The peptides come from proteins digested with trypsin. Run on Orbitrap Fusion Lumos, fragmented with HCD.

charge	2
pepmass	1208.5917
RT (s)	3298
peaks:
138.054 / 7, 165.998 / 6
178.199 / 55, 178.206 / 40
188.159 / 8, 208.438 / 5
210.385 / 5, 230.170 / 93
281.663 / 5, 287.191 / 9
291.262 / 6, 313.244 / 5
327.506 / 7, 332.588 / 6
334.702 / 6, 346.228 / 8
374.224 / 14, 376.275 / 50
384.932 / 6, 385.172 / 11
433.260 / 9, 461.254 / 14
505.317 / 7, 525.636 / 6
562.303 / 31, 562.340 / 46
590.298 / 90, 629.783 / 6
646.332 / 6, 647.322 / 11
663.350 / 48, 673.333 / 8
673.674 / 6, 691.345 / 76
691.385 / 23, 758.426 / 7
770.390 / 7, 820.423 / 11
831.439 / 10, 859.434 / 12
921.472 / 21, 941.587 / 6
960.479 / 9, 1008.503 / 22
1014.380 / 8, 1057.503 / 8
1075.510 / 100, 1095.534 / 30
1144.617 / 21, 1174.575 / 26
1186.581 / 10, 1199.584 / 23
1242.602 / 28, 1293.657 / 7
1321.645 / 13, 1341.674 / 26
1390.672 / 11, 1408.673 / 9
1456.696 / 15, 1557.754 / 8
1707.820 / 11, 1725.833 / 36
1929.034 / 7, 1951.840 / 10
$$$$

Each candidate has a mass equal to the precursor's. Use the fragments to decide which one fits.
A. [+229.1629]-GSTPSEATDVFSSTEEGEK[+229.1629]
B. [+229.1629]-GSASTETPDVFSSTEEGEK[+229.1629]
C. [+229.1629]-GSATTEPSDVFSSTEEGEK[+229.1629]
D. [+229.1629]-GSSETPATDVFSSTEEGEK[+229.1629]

[+229.1629]-GSSETPATDVFSSTEEGEK[+229.1629], option D.

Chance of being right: 99%
Peak annotations:
intact tag: 230.170
b1: 287.191
a2: 346.228
b2: 374.224
y1: 376.275
internal PATD: 385.172
a3: 433.260
b3: 461.254
y2: 505.317
a4: 562.303
y3: 562.340
b4: 590.298
a5: 663.350
b5-H2O: 673.333
b5: 691.345
y4: 691.385
b6-H2O: 770.390
y5: 820.423
a7: 831.439
b7: 859.434
y6: 921.472
b8: 960.479
y7: 1008.503
b9-H2O: 1057.503
b9: 1075.510
y8: 1095.534
b10: 1174.575
precursor-H2O++: 1199.584
y9: 1242.602
a11: 1293.657
b11: 1321.645
y10: 1341.674
b12-H2O: 1390.672
b12: 1408.673
y11: 1456.696
y12: 1557.754